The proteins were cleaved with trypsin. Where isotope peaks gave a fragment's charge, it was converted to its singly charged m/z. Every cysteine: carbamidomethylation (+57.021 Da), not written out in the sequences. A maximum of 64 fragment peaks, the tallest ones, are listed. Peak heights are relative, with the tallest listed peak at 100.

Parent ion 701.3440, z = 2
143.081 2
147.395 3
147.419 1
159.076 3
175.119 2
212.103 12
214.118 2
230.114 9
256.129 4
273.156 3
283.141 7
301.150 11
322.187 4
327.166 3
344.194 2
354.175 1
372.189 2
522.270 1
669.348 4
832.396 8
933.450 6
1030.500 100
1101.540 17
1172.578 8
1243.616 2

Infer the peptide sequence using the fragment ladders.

A precursor at m/z 701.3440 with charge 2+ means a neutral mass of 1400.673 Da.

y series read C-terminus first; origin at water plus a proton (19.018):
y1 175.119: +156.101 = R
y2 322.187: +147.068 = F
y4 522.270: +200.083 = a gap that may be A + E (this step gives no order)
y5 669.348: +147.078 = F
y6 832.396: +163.048 = Y
y7 933.450: +101.054 = T
y8 1030.500: +97.050 = P
y9 1101.540: +71.040 = A
y10 1172.578: +71.038 = A
y11 1243.616: +71.038 = A
Difference between MH+ and the last y ion: 158.06 = a gap that may be A + S, or G + T (this step gives no order)

Reading the b ions from the N-terminus, with a proton (1.007) as the start:
b2 159.076: +158.069 = a gap that may be A + S, or G + T (this step gives no order)
b3 230.114: +71.038 = A
b4 301.150: +71.036 = A
b5 372.189: +71.039 = A

The steps fix <158.069>AAAPTYF<200.083>FR, where a mass stands for residues that they leave open.

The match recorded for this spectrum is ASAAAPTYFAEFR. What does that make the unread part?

158.069: AS, 158.069 by calculation
200.083: AE, 200.080 by calculation
Its calculated mass is 1400.672 Da, and the precursor gives 1400.673.

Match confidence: firm, 99%
Fragment matches:
| m/z | ion |
|---|---|
| 1030.500 | y8 |
| 1101.540 | y9 |
| 212.103 | b3-18 |
| 301.150 | b4 |
| 230.114 | b3 |
| 1172.578 | y10 |
| 832.396 | y6 |
| 283.141 | b4-18 |
| 933.450 | y7 |
| 669.348 | y5 |
| 322.187 | y2 |
| 159.076 | b2 |
| 273.156 | a4 |
| 143.081 | int(AA) |
| 214.118 | int(AAA) |
| 175.119 | y1 |
| 372.189 | b5 |
| 344.194 | a5 |
| 1243.616 | y11 |
| 522.270 | y4 |
| 354.175 | b5-18 |